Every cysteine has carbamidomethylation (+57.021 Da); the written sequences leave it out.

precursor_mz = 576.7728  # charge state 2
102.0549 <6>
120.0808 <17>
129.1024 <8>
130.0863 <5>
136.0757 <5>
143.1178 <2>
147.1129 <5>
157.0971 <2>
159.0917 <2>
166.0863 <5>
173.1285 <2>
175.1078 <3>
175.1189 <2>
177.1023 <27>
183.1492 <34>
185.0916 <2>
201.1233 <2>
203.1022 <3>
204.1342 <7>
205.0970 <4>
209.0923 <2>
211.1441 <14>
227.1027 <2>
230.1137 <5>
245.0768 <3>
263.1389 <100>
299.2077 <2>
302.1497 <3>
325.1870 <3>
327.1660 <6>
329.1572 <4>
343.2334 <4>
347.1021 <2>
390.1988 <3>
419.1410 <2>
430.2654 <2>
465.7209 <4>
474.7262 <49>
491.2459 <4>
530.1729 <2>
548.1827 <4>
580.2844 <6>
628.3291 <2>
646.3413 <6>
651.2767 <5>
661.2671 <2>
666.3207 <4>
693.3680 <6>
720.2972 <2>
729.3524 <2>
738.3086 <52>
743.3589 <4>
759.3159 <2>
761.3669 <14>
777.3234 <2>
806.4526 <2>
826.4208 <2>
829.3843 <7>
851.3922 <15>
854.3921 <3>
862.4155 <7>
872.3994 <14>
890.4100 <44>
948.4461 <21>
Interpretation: GFPISCTGEGK
Certainty: secure
Modifications: only the fixed ones; Formula: C49H77N13O17S; Theoretical neutral mass: 1151.5281 Da; Intensity explained: 40%; Backbone bonds with an ion: 8 of 10; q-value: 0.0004; Residues whose order the peaks leave open: G1-F2, G8-E9
Peak labels:
102.0549 <6> E immonium
120.0808 <17> F immonium
129.1024 <8> y1-H2O
130.0863 <5> y1-NH3
136.0757 <5> unknown
143.1178 <2> unknown
147.1129 <5> y1
157.0971 <2> unknown
159.0917 <2> unknown
166.0863 <5> unknown
173.1285 <2> unknown
175.1078 <3> unknown
175.1189 <2> unknown
177.1023 <27> a2
183.1492 <34> unknown
185.0916 <2> unknown
201.1233 <2> unknown
203.1022 <3> unknown
204.1342 <7> y2
205.0970 <4> b2
209.0923 <2> unknown
211.1441 <14> unknown
227.1027 <2> unknown
230.1137 <5> unknown
245.0768 <3> unknown
263.1389 <100> unknown
299.2077 <2> unknown
302.1497 <3> b3
325.1870 <3> unknown
327.1660 <6> unknown
329.1572 <4> unknown
343.2334 <4> unknown
347.1021 <2> unknown
390.1988 <3> y4
419.1410 <2> unknown
430.2654 <2> unknown
465.7209 <4> y9-H2O 2+
474.7262 <49> y9 2+
491.2459 <4> y5
530.1729 <2> unknown
548.1827 <4> unknown
580.2844 <6> unknown
628.3291 <2> unknown
646.3413 <6> unknown
651.2767 <5> y6
661.2671 <2> unknown
666.3207 <4> unknown
693.3680 <6> unknown
720.2972 <2> y7-H2O
729.3524 <2> unknown
738.3086 <52> y7
743.3589 <4> unknown
759.3159 <2> unknown
761.3669 <14> unknown
777.3234 <2> unknown
806.4526 <2> unknown
826.4208 <2> unknown
829.3843 <7> unknown
851.3922 <15> y8
854.3921 <3> unknown
862.4155 <7> unknown
872.3994 <14> unknown
890.4100 <44> unknown
948.4461 <21> y9

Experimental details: Proteolysis: trypsin. Setup: Orbitrap Exploris 480, HCD.